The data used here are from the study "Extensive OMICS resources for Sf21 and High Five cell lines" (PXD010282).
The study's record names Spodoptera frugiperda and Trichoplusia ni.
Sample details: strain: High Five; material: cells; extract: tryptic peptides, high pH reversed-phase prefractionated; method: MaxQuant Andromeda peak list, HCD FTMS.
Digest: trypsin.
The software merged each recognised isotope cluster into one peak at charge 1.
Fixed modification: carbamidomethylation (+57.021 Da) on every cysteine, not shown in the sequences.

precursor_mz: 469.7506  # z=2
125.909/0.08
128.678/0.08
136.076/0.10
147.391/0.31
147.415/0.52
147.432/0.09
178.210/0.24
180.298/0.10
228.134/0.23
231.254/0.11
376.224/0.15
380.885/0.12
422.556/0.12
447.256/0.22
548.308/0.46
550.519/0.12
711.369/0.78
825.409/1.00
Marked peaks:
* 376.224 = y4
* 447.256 = y5
* 548.308 = y6
* 711.369 = y7
* 825.409 = y8
* 228.134 = b2
* 136.076 = imm. Y
Peptide call: INYTATGAK
Posterior probability: 99%
Modified residues: none
Calculated monoisotopic mass: 937.4869 Da
Mass error: -0.3 ppm
Share of listed intensity explained: 61%
From protein: Uncharacterized protein LOC113502899 isoform X1 (LOC113502899, A0A7E5WI57)
Protein positions: 2686-2694
Measured neutral mass: 937.487 Da